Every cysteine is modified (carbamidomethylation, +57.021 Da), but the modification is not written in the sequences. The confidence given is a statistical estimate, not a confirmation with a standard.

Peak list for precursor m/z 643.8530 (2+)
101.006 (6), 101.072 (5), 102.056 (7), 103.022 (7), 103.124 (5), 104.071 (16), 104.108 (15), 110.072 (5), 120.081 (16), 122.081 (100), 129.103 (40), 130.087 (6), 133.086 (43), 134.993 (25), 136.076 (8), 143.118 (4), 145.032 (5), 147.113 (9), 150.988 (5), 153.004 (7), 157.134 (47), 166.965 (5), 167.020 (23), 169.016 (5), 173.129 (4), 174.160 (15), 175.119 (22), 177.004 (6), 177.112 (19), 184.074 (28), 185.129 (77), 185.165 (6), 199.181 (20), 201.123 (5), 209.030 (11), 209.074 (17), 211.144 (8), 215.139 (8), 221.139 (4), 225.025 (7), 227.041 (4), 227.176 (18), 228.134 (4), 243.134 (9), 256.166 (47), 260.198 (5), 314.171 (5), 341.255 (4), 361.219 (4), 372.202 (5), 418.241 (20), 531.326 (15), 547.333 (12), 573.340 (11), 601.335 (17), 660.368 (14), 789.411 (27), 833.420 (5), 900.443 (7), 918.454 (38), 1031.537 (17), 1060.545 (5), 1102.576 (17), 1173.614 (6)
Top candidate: LAALEEELGSVR
Certainty: 99%
Modifications: none
Formula: C55H95N15O20
Share of listed intensity explained: 37%
Bond coverage: 10 of 11
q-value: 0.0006
Measured neutral mass: 1285.691 Da
Fragment assignments: 102.056 [imm. E]; 157.134 [a2]; 175.119 [y1]; 185.129 [b2]; 256.166 [b3]; 314.171 [internal ALE]; 361.219 [y3]; 418.241 [y4]; 531.326 [y5]; 660.368 [y6]; 789.411 [y7]; 900.443 [y8-H2O]; 918.454 [y8]; 1031.537 [y9]; 1102.576 [y10]; 1173.614 [y11]

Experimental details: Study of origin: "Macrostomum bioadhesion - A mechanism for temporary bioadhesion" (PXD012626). Sampled organism(s): Macrostomum lignano. Sample conditions: strain: DV1. The proteins had been digested by trypsin. Spectra from Q Exactive, fragmentation method HCD.